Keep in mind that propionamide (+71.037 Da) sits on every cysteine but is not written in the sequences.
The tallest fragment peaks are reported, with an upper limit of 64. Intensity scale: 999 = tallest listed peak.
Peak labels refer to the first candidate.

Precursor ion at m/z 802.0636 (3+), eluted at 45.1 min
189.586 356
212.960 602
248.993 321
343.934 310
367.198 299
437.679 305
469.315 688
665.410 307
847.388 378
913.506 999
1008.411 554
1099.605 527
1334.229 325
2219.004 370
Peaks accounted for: 469.315 [y4], 913.506 [y8], 1099.605 [y10 +SV], 1008.411 [b9]
Peptide candidates:
#1 M[+15.9949]ETTHSFGTPSISVSTQQPPKK 60%

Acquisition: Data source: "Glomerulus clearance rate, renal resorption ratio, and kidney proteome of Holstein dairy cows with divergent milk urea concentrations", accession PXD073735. The sample comes from Bos taurus. Sample details: strain: German Holstein; material: kidney cortex and medulla; medium: total mixed ration, 15% crude protein. The digest was prepared with trypsin. The data come from Q Exactive HF.